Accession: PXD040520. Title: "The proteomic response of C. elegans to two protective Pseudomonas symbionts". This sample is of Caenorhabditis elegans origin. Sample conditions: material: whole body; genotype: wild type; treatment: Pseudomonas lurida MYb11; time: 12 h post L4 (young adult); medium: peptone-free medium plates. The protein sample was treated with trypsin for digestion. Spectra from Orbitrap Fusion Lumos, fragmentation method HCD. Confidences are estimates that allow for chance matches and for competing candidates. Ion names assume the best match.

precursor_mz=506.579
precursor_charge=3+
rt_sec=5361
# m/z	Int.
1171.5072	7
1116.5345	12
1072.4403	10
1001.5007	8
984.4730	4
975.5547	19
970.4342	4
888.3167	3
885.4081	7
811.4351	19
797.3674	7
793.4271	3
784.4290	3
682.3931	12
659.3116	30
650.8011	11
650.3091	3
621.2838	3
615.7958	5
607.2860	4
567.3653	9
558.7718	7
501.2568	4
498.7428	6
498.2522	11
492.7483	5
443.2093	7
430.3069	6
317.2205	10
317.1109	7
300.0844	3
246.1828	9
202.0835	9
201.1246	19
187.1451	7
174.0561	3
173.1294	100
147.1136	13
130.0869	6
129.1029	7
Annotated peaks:
* 129.1029 = y1-H2O
* 130.0869 = y1-NH3
* 147.1136 = y1
* 173.1294 = a2
* 201.1246 = b2
* 202.0835 = internal SN
* 246.1828 = y2
* 317.1109 = internal SND
* 317.2205 = y3
* 430.3069 = y4
* 492.7483 = y8-NH3^2+
* 501.2568 = y8^2+
* 558.7718 = y9^2+
* 567.3653 = y5
* 607.2860 = y10-NH3^2+
* 615.7958 = y10^2+
* 650.3091 = y11-H2O^2+
* 650.8011 = y11-NH3^2+
* 659.3116 = y11^2+
* 682.3931 = y6
* 793.4271 = y7-H2O
* 811.4351 = y7
* 1116.5345 = y9
Shortlist: {"SLSNDW[Trp->Kynurenin]EDHLAVK": "fairly high, 90%"}
Molecular formula: C65H100N18O24 | Calculated mass: 1516.7158 Da | Matched intensity: 73% | Source protein: Heat shock protein 90 (hsp-90, Q18688) | Residues: 286-298 | Organism: Caenorhabditis elegans